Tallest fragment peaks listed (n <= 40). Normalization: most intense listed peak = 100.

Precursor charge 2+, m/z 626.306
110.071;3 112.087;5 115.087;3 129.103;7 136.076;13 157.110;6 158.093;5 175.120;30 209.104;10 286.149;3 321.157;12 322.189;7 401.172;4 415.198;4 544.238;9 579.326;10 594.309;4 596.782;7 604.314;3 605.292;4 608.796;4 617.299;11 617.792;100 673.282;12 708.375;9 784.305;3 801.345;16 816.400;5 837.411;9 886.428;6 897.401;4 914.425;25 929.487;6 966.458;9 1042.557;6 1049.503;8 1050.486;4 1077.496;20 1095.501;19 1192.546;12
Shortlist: {"REEEEQLYR": "99%"}
Mods: none
Theoretical neutral mass: 1250.5891 Da
Matched intensity: 79%
Bond coverage: 8 of 8
Precursor neutral mass: 1250.597 Da
Peptide ends: one end was not made by the enzyme
Peak annotations: [(112.087, "imm. R-NH3"), (136.076, "imm. Y"), (157.110, "y1-H2O"), (158.093, "y1-NH3"), (175.120, "y1"), (286.149, "b2"), (321.157, "y2-NH3"), (401.172, "b6(2+)"), (415.198, "b3"), (544.238, "b4"), (579.326, "y4"), (617.299, "p-H2O(2+)"), (617.792, "p-NH3(2+)"), (673.282, "b5"), (708.375, "y5"), (784.305, "b6-NH3"), (801.345, "b6"), (837.411, "y6"), (886.428, "a7"), (897.401, "b7-NH3"), (914.425, "b7"), (966.458, "y7"), (1077.496, "b8"), (1095.501, "y8")]

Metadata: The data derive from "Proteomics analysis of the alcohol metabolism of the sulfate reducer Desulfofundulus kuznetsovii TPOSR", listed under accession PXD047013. Sample from Desulfofundulus sp. TPOSR. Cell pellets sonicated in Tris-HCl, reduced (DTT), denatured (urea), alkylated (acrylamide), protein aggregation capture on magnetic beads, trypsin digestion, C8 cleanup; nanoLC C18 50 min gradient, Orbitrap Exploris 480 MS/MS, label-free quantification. Recorded for this sample: strain: TPOSR (DSM 110707); genome: GCF_011393055.1; material: cells; time: mid-exponential phase. Digestion protease: trypsin. Spectra were acquired by HCD fragmentation; the instrument was Orbitrap Exploris 480.